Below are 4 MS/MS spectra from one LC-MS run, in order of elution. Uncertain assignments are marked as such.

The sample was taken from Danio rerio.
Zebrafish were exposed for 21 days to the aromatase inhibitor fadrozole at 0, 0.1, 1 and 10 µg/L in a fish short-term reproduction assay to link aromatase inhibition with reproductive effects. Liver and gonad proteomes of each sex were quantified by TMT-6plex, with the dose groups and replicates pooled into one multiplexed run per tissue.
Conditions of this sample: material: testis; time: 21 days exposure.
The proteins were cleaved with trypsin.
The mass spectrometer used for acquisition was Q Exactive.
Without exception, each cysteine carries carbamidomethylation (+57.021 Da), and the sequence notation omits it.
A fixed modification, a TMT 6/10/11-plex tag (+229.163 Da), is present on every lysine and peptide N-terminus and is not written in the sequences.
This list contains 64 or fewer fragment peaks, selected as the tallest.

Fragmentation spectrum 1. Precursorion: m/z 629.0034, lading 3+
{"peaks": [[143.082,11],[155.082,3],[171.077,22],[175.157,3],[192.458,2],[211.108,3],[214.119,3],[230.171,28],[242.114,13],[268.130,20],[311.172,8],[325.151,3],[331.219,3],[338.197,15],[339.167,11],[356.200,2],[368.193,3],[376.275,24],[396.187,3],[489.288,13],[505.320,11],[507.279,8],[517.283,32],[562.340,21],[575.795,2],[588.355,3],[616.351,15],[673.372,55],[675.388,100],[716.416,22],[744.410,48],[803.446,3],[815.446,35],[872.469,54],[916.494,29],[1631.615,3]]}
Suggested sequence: TGEVGAAGPP(ox)GAP(ox)GEK
Estimated confidence: 0.75
Precursor neutral mass: 1883.988 Da
Interpreted peaks:
ion	m/z
int(AA)	143.082
int(GP)	155.082
int(P(ox)G)	171.077
int(PP(ox))	211.108
whole tag	230.171
int(P(ox)GA)	242.114
int(GPP(ox))	268.130
int(GPP(ox)G)	325.151
b1+	331.219
y4++	338.197
int(AGPP(ox))	339.167
y1+	376.275
a3+	489.288
y2+	505.320
y8++	507.279
b3+	517.283
y3+	562.340
a4+	588.355
b4+	616.351
b5+	673.372
y4+	675.388
a6+	716.416
b6+	744.410
y6+	803.446
b7+	815.446
b8+	872.469
y7+	916.494

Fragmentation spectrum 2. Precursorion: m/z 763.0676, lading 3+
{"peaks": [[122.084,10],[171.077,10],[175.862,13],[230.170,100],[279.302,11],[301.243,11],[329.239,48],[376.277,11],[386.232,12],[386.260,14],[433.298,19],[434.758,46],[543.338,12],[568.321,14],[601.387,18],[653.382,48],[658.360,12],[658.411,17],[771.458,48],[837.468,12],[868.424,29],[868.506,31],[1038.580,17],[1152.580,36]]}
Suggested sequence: VGPP(ox)GPSGNSGPP(ox)GPP(ox)GPAGK
Estimated confidence: 0.70
Precursor neutral mass: 2286.181 Da
Interpreted peaks:
ion	m/z
int(P(ox)G)	171.077
whole tag	230.170
a1+	301.243
b1+	329.239
y1+	376.277
y6++	386.232
b2+	386.260
y2+	433.298
y7++	434.758
y10++	568.321
y4+	601.387
b5+	653.382
y5+	658.411
y6+	771.458
b7+	837.468
y7+	868.506
y9+	1038.580
b11+	1152.580

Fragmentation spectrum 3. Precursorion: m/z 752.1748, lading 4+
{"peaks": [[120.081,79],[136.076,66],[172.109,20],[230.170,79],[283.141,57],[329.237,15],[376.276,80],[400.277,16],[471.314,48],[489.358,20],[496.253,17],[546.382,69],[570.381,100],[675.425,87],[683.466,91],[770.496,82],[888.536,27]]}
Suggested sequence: VAAVISPSLFYIMNPGQVNVEGLK picked at isotope +1
Estimated confidence: 0.80
Alternative assignments: VAAVISPSLFYIMN(deam)PGQVNVEGLK [0.10]
Protein: Tudor domain-containing protein 1 (tdrd1, Q58EK5); Precursor neutral mass: 3004.670 Da (M+1 peak)
Interpreted peaks under the best match:
ion	m/z
F immonium	120.081
Y immonium	136.076
whole tag	230.170
int(PGQ)	283.141
b1+	329.237
y1+	376.276
b2+	400.277
b3+	471.314
y2+	489.358
int(PGQVN)	496.253
y3+	546.382
b4+	570.381
y4+	675.425
b5+	683.466
b6+	770.496
y6+	888.536

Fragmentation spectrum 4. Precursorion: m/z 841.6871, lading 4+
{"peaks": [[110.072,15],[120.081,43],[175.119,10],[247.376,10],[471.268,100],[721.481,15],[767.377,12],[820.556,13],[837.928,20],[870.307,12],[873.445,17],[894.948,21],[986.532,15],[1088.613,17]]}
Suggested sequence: VTVFQQNQHYAENFIQSIISTVDPAQR picked at isotope +1
Estimated confidence: 0.60
Precursor neutral mass: 3362.719 Da (M+1 peak)
Interpreted peaks:
ion	m/z
H immonium	110.072
F immonium	120.081
y1+	175.119
y4+	471.268
b12++	837.928
y8+	873.445
b13++	894.948
y9+	986.532